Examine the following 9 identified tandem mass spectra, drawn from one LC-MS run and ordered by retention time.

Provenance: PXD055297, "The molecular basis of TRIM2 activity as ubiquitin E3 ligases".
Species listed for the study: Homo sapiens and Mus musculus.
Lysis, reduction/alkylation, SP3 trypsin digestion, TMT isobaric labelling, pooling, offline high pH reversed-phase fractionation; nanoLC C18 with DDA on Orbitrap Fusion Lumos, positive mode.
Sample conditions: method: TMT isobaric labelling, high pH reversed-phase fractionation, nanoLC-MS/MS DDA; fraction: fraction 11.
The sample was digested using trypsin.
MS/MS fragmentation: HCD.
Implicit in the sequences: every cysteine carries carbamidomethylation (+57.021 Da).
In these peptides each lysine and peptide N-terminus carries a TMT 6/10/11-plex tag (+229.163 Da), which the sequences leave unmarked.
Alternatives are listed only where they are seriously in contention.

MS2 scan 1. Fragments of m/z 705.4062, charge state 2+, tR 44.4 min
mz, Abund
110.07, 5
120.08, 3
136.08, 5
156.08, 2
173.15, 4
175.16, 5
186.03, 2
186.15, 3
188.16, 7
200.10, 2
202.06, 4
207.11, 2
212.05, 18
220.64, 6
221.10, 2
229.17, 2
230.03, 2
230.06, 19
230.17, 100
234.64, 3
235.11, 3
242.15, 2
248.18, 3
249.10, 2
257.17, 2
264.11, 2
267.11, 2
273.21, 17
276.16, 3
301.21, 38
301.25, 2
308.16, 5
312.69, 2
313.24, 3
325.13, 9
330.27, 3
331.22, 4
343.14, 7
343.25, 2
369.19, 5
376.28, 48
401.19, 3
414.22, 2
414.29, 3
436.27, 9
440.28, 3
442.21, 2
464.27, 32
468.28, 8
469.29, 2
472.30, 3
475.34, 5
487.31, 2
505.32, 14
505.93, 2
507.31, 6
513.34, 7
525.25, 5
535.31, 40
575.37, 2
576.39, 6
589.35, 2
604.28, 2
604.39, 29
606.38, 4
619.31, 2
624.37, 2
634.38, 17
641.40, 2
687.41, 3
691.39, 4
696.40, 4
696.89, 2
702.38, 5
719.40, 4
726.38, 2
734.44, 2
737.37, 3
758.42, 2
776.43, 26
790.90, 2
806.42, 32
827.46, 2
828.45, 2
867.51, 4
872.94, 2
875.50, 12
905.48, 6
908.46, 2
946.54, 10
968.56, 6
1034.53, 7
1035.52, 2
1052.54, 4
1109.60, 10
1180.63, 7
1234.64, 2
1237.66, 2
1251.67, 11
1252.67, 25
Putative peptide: AYAVGDVEK (secure)
Chemical formula: C58[13C]8H106N12[15N]2O19; Precursor error: +0.8 ppm
Fragment matches: 376.28: y1 | 505.32: y2 | 604.39: y3 | 776.43: y5 | 875.50: y6 | 946.54: y7 | 1109.60: y8 | 301.21: b1 | 464.27: b2 | 535.31: b3 | 634.38: b4 | 806.42: b6 | 905.48: b7 | 1034.53: b8 | 487.31: y2-H2O | 702.38: y4-NH3 | 758.42: y5-H2O | 273.21: a1 | 436.27: a2 | 507.31: a3 | 606.38: a4 | 696.40: parent-H2O++ | 696.89: parent-NH3++ | 207.11: internal YA-CO | 235.11: internal YA | 136.08: imm. Y | 230.17: intact tag

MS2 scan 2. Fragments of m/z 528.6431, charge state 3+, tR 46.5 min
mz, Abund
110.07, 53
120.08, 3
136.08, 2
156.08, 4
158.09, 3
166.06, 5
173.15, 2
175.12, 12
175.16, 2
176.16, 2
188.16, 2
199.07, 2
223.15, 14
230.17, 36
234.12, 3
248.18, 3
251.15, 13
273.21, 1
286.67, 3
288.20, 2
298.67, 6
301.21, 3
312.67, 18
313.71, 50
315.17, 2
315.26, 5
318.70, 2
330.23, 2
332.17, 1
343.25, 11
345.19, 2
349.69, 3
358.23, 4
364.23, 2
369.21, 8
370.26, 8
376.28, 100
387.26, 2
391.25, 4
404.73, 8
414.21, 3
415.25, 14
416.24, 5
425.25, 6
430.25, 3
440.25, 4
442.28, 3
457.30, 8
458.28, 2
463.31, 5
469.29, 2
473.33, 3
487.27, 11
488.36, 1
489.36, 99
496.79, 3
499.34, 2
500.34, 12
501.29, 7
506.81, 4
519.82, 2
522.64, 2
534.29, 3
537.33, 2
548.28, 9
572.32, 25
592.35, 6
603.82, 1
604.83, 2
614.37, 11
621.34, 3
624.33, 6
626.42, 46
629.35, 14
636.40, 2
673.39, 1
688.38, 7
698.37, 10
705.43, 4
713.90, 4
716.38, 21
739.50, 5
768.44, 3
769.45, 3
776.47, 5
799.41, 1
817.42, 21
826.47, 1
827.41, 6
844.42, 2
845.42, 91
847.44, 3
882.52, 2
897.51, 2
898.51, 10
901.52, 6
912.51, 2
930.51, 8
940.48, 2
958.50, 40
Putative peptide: INDGSEIHIK (secure)
Chemical formula: C64[13C]8H120N16[15N]2O21; Precursor error: -0.6 ppm
Fragment matches: 376.28: y1 | 489.36: y2 | 626.42: y3 | 313.71: y3++ | 739.50: y4 | 370.26: y4++ | 506.81: y7++ | 621.34: y9++ | 343.25: b1 | 457.30: b2 | 572.32: b3 | 629.35: b4 | 716.38: b5 | 845.42: b6 | 958.50: b7 | 548.28: b8++ | 604.83: b9++ | 698.37: b5-H2O | 827.41: b6-H2O | 940.48: b7-H2O | 315.26: a1 | 688.38: a5 | 817.42: a6 | 930.51: a7 | 522.64: parent-H2O+++ | 223.15: internal IH-CO | 251.15: internal IH | 364.23: internal IHI | 110.07: imm. H | 230.17: intact tag

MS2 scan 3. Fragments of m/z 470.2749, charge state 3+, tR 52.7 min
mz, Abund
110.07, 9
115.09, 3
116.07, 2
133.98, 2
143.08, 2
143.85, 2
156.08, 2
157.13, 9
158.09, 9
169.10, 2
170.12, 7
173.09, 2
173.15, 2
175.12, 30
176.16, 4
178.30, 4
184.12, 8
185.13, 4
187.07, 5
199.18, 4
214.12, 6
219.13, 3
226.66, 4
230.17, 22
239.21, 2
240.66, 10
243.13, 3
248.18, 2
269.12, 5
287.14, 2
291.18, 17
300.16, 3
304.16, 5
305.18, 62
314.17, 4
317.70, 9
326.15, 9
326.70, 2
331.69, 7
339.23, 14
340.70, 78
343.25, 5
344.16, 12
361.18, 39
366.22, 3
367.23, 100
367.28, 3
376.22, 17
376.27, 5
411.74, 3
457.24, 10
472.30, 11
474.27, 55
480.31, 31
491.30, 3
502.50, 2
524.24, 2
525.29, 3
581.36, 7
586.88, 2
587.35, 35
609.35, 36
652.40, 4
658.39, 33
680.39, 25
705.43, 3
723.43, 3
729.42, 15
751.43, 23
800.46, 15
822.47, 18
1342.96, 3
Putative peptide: HLEAAALLGER (secure)
Chemical formula: C59[13C]4H106N17[15N]O18; Precursor error: -0.6 ppm
Fragment matches: 175.12: y1 | 304.16: y2 | 361.18: y3 | 474.27: y4 | 587.35: y5 | 658.39: y6 | 729.42: y7 | 800.46: y8 | 367.23: b1 | 184.12: b1++ | 480.31: b2 | 240.66: b2++ | 609.35: b3 | 305.18: b3++ | 680.39: b4 | 340.70: b4++ | 751.43: b5 | 376.22: b5++ | 822.47: b6 | 411.74: b6++ | 158.09: y1-NH3 | 287.14: y2-NH3 | 344.16: y3-NH3 | 457.24: y4-NH3 | 331.69: b4-H2O++ | 339.23: a1 | 581.36: a3 | 652.40: a4 | 723.43: a5 | 115.09: internal AA-CO | 143.08: internal AA | 157.13: internal AL-CO | 185.13: internal AL | 187.07: internal GE | 214.12: internal AAA | 243.13: internal LE | 300.16: internal LGE | 314.17: internal LEA | 110.07: imm. H | 230.17: intact tag

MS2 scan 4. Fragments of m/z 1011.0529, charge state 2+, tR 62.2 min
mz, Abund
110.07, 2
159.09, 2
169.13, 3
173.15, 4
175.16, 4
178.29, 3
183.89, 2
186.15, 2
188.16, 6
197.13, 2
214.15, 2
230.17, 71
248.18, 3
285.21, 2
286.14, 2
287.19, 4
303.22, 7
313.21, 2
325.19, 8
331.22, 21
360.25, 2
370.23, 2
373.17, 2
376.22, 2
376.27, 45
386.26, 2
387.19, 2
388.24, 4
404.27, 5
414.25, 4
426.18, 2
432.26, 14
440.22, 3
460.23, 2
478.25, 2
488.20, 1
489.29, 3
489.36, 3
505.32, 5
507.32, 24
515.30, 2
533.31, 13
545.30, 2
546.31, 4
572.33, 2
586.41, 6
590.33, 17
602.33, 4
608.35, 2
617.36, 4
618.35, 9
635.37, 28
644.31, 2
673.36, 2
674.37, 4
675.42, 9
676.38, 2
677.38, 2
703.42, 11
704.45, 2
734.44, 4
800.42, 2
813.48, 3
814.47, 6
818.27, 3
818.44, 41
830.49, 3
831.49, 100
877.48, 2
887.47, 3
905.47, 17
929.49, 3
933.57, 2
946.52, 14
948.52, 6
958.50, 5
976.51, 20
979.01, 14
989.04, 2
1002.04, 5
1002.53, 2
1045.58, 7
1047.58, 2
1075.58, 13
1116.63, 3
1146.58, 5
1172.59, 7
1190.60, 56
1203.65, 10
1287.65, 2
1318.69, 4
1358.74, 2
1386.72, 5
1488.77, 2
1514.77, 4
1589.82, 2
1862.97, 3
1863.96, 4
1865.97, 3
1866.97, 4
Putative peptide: TTTGLDSAVDPVQMK (secure)
Chemical formula: C81[13C]8H151N19[15N]2O29S; Precursor error: -0.2 ppm
Fragment matches: 376.27: y1 | 507.32: y2 | 635.37: y3 | 734.44: y4 | 831.49: y5 | 946.52: y6 | 1045.58: y7 | 1116.63: y8 | 1203.65: y9 | 602.33: y9++ | 1318.69: y10 | 1488.77: y12 | 1589.82: y13 | 331.22: b1 | 432.26: b2 | 533.31: b3 | 590.33: b4 | 703.42: b5 | 818.44: b6 | 905.47: b7 | 976.51: b8 | 1075.58: b9 | 1190.60: b10 | 1287.65: b11 | 1386.72: b12 | 1514.77: b13 | 617.36: y3-H2O | 618.35: y3-NH3 | 814.47: y5-NH3 | 929.49: y6-NH3 | 414.25: b2-H2O | 515.30: b3-H2O | 572.33: b4-H2O | 800.42: b6-H2O | 887.47: b7-H2O | 958.50: b8-H2O | 1172.59: b10-H2O | 303.22: a1 | 404.27: a2 | 505.32: a3 | 675.42: a5 | 877.48: a7 | 948.52: a8 | 1047.58: a9 | 1002.04: parent-H2O++ | 1002.53: parent-NH3++ | 169.13: internal PV-CO | 197.13: internal PV | 286.14: internal GLD | 325.19: internal PVQ | 373.17: internal GLDS | 387.19: internal TGLD | 440.22: internal DPVQ | 230.17: intact tag

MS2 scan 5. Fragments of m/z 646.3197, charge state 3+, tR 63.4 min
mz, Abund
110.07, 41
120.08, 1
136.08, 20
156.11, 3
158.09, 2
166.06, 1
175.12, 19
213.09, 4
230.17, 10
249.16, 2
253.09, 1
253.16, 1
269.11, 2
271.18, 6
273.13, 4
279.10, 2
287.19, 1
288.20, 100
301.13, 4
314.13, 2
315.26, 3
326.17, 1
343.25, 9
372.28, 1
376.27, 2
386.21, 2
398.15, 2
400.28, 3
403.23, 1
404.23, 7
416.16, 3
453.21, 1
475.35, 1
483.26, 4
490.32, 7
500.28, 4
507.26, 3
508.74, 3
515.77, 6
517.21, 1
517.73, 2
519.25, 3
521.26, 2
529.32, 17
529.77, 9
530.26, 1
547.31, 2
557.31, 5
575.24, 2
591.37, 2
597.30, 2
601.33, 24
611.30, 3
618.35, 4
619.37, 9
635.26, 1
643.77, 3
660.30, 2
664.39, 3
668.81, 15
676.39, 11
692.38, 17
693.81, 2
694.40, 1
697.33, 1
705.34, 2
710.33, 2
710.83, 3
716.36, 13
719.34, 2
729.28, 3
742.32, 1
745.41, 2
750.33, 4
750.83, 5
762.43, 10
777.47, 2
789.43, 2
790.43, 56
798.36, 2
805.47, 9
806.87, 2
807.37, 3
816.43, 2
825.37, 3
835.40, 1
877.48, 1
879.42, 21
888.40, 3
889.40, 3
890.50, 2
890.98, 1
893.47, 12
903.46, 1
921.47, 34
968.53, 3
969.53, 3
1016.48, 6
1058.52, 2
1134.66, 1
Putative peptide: LFEGNMHYDTPDIR (secure)
Chemical formula: C83[13C]4H130N21[15N]O26S; Precursor error: +1.1 ppm
Fragment matches: 175.12: y1 | 288.20: y2 | 403.23: y3 | 500.28: y4 | 601.33: y5 | 716.36: y6 | 879.42: y7 | 1016.48: y8 | 508.74: y8++ | 343.25: b1 | 490.32: b2 | 619.37: b3 | 676.39: b4 | 790.43: b5 | 921.47: b6 | 1058.52: b7 | 529.77: b7++ | 611.30: b8++ | 668.81: b9++ | 719.34: b10++ | 825.37: b12++ | 158.09: y1-NH3 | 271.18: y2-NH3 | 386.21: y3-NH3 | 483.26: y4-NH3 | 903.46: b6-H2O | 521.26: b7-NH3++ | 660.30: b9-NH3++ | 710.33: b10-H2O++ | 710.83: b10-NH3++ | 315.26: a1 | 591.37: a3 | 762.43: a5 | 893.47: a6 | 213.09: internal PD | 269.11: internal MH | 273.13: internal HY-CO | 279.10: internal YD | 301.13: internal HY | 314.13: internal DTP | 326.17: internal PDI | 416.16: internal HYD | 517.21: internal HYDT | 110.07: imm. H | 120.08: imm. F | 136.08: imm. Y | 230.17: intact tag
Probably mixed in: GLEYLYLNVHDEDRDDQTR, charge 4, m/z 645.82; its peaks: 400.28: b2 | 404.23: y3 | 519.25: y4 | 529.32: b3 | 692.38: b4 | 805.47: b5 | 968.53: b6

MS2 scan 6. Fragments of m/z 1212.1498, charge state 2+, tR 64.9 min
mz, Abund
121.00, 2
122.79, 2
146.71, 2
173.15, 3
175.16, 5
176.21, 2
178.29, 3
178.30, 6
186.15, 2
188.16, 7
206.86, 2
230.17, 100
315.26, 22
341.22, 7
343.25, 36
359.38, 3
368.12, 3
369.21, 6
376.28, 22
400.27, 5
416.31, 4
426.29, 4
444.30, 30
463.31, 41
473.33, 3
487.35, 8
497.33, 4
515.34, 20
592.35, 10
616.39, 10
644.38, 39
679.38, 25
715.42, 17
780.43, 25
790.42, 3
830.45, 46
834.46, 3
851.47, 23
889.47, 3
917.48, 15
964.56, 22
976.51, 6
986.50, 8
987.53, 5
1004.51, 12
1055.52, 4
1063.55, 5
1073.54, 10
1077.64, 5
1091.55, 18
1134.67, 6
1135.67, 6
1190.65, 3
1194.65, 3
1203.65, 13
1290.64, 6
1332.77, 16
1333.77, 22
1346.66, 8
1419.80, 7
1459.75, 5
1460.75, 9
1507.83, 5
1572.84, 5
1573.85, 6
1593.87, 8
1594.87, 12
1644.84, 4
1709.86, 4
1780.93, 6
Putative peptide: LTAEADSSSPTGILATSESK (secure)
Chemical formula: C97[13C]8H177N23[15N]2O39; Precursor error: +0.2 ppm
Fragment matches: 376.28: y1 | 463.31: y2 | 592.35: y3 | 679.38: y4 | 780.43: y5 | 851.47: y6 | 964.56: y7 | 1077.64: y8 | 1134.67: y9 | 1332.77: y11 | 1419.80: y12 | 1593.87: y14 | 343.25: b1 | 444.30: b2 | 515.34: b3 | 644.38: b4 | 715.42: b5 | 830.45: b6 | 917.48: b7 | 1004.51: b8 | 1091.55: b9 | 1346.66: b12 | 1459.75: b13 | 1572.84: b14 | 426.29: b2-H2O | 497.33: b3-H2O | 986.50: b8-H2O | 1073.54: b9-H2O | 315.26: a1 | 416.31: a2 | 487.35: a3 | 616.39: a4 | 976.51: a8 | 1063.55: a9 | 1203.65: parent-NH3++ | 369.21: internal PTGI | 230.17: intact tag | 1135.67: y9 iso1 | 1333.77: y11 iso1 | 1573.85: b14 iso1 | 1594.87: y14 iso1

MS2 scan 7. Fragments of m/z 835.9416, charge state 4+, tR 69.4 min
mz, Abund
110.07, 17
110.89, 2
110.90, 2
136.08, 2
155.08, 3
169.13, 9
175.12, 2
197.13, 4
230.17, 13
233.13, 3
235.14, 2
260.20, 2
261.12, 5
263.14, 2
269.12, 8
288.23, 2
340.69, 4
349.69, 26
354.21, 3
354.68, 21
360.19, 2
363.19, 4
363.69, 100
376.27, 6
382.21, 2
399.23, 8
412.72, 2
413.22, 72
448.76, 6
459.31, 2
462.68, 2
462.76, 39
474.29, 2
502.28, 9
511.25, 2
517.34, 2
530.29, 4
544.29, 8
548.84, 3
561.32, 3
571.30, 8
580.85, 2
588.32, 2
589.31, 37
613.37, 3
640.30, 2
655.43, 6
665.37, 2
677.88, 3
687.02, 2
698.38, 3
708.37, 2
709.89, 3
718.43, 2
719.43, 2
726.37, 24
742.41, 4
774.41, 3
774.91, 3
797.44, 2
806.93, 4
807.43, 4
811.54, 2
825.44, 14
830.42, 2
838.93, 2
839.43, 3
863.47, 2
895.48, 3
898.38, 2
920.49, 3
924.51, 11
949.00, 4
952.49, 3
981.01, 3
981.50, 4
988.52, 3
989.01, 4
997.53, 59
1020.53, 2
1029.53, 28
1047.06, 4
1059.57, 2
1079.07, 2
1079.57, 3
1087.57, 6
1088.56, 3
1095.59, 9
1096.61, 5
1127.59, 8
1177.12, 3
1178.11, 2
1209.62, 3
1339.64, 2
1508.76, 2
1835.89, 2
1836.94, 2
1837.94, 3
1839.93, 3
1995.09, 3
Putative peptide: SNASHVVYPVPGNLEEEEWVRPVM[+15.9949]K (secure)
Chemical formula: C144[13C]8H236N36[15N]2O44S; Precursor error: +1.4 ppm
Fragment matches: 376.27: y1 | 719.43: y4 | 580.85: y7++ | 709.89: y9++ | 774.41: y10++ | 838.93: y11++ | 895.48: y12++ | 952.49: y13++ | 981.01: y14++ | 1029.53: y15++ | 1079.07: y16++ | 1127.59: y17++ | 502.28: b3 | 589.31: b4 | 726.37: b5 | 363.69: b5++ | 825.44: b6 | 413.22: b6++ | 924.51: b7 | 462.76: b7++ | 1087.57: b8 | 544.29: b8++ | 459.31: y2-CH4SO | 655.43: y4-CH4SO | 811.54: y5-CH4SO | 548.84: y7-CH4SO++ | 742.41: y10-CH4SO++ | 806.93: y11-CH4SO++ | 830.42: y11-NH3++ | 863.47: y12-CH4SO++ | 920.49: y13-CH4SO++ | 949.00: y14-CH4SO++ | 997.53: y15-CH4SO++ | 1020.53: y15-H2O++ | 1047.06: y16-CH4SO++ | 1095.59: y17-CH4SO++ | 571.30: b4-H2O | 708.37: b5-H2O | 354.68: b5-H2O++ | 807.43: b6-H2O | 474.29: a3 | 561.32: a4 | 698.38: a5 | 1059.57: a8 | 155.08: internal PG | 169.13: internal PV-CO | 197.13: internal PV | 233.13: internal YP-CO | 235.14: internal VY-CO | 261.12: internal YP | 263.14: internal VY | 269.12: internal PGN | 360.19: internal VYP | 382.21: internal PGNL | 511.25: internal PGNLE | 640.30: internal PGNLEE | 110.07: imm. H | 136.08: imm. Y | 230.17: intact tag | 774.91: y10++ iso1 | 839.43: y11++ iso1 | 981.50: y14++ iso1 | 1079.57: y16++ iso1

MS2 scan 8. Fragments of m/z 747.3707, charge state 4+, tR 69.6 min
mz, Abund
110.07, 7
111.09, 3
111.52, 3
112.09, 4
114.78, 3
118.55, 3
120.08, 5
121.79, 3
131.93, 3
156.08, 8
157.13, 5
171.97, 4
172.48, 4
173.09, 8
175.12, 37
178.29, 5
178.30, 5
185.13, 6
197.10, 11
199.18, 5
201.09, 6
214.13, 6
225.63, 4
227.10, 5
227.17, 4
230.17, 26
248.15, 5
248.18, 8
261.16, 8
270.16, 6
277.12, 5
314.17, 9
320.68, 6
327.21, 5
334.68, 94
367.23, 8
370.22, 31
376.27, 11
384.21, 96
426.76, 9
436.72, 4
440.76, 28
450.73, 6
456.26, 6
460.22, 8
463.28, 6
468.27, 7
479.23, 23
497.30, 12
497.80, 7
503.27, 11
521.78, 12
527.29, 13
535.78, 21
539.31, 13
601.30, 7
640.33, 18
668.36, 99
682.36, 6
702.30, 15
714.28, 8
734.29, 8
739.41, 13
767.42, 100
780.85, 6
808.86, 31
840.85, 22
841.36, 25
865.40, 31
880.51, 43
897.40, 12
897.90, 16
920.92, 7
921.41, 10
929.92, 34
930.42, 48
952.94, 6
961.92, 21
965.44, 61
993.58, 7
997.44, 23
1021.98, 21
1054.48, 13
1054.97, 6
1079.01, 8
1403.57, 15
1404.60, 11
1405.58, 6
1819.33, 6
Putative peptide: HTAEVLLAEIGRPPGPEM[+15.9949]EYCTDR (secure)
Chemical formula: C125[13C]4H205N34[15N]O42S2; Precursor error: +0.3 ppm
Fragment matches: 175.12: y1 | 714.28: y5 | 734.29: y12++ | 840.85: y14++ | 897.40: y15++ | 961.92: y16++ | 997.44: y17++ | 367.23: b1 | 468.27: b2 | 539.31: b3 | 270.16: b3++ | 668.36: b4 | 334.68: b4++ | 767.42: b5 | 384.21: b5++ | 880.51: b6 | 440.76: b6++ | 993.58: b7 | 497.30: b7++ | 702.30: y12-CH4SO++ | 808.86: y14-CH4SO++ | 865.40: y15-CH4SO++ | 929.92: y16-CH4SO++ | 965.44: y17-CH4SO++ | 225.63: b2-H2O++ | 261.16: b3-H2O++ | 157.13: internal LA-CO | 173.09: internal TA | 185.13: internal LA | 199.18: internal LL-CO | 201.09: internal AE | 214.13: internal GR | 227.17: internal LL | 314.17: internal LAE | 327.21: internal IGR | 456.26: internal EIGR | 110.07: imm. H | 112.09: imm. R-NH3 | 230.17: intact tag | 841.36: y14++ iso1 | 897.90: y15++ iso1 | 930.42: y16-CH4SO++ iso1

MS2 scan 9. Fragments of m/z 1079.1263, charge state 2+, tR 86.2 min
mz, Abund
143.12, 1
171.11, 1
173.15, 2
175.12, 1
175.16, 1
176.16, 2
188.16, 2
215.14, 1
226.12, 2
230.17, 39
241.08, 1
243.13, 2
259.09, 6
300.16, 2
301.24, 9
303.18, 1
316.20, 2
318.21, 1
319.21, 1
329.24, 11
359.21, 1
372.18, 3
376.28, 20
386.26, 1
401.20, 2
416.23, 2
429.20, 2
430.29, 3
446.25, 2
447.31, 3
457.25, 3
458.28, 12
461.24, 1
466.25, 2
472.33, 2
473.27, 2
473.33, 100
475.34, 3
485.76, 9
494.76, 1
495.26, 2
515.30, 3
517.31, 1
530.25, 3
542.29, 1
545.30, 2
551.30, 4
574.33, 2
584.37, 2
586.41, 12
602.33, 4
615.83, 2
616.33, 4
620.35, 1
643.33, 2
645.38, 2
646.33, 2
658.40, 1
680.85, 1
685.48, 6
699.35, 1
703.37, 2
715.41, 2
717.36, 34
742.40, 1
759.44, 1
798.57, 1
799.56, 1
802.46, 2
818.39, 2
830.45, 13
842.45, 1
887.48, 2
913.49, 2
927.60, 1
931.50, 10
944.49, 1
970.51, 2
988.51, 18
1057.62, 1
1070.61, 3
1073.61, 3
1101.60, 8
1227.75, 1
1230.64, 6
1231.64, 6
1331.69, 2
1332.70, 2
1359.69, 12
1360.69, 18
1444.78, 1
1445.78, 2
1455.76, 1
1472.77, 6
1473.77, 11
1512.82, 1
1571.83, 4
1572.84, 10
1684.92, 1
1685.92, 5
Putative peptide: VEGSDITGIEEIVIPK (secure)
Chemical formula: C91[13C]8H167N19[15N]2O31; Precursor error: +1.6 ppm
Fragment matches: 376.28: y1 | 473.33: y2 | 586.41: y3 | 685.48: y4 | 798.57: y5 | 329.24: b1 | 458.28: b2 | 515.30: b3 | 602.33: b4 | 717.36: b5 | 830.45: b6 | 931.50: b7 | 988.51: b8 | 1101.60: b9 | 1230.64: b10 | 1359.69: b11 | 1472.77: b12 | 1571.83: b13 | 1684.92: b14 | 699.35: b5-H2O | 970.51: b8-H2O | 301.24: a1 | 430.29: a2 | 802.46: a6 | 1073.61: a9 | 1331.69: a11 | 1444.78: a12 | 1070.61: parent-NH3++ | 143.12: internal GI-CO | 171.11: internal GI | 215.14: internal IT | 241.08: internal EE-H2O | 243.13: internal IE | 259.09: internal EE | 300.16: internal GIE | 372.18: internal IEE | 401.20: internal TGIE | 429.20: internal GIEE | 230.17: intact tag | 1231.64: b10 iso1 | 1332.70: a11 iso1 | 1360.69: b11 iso1 | 1445.78: a12 iso1